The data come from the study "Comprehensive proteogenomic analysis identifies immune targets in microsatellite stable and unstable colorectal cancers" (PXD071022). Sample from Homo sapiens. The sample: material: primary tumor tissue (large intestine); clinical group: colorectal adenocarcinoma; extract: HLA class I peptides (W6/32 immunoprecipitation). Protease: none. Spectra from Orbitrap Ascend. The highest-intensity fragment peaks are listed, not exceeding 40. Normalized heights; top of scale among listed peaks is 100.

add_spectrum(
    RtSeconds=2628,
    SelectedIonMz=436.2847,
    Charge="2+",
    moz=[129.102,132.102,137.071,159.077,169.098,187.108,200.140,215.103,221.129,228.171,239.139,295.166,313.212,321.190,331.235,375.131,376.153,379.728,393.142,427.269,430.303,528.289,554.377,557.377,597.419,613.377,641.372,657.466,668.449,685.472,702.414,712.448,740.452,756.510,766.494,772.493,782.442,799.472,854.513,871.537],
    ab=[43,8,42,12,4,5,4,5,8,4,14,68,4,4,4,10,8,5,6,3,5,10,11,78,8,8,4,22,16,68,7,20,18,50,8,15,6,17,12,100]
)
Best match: VDVKVKAL
Confidence in the match: 90%
Mods: none
Monoisotopic mass: 870.5539 Da
Precursor mass error: +1.1 ppm
Intensity explained: 9%
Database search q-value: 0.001
Residues whose order the peaks leave open: V3-K4, K6-A7
Fragment annotation: 132.102 = y1, 331.235 = y3, 430.303 = y4, 657.466 = y6, 772.493 = y7, 215.103 = b2, 187.108 = a2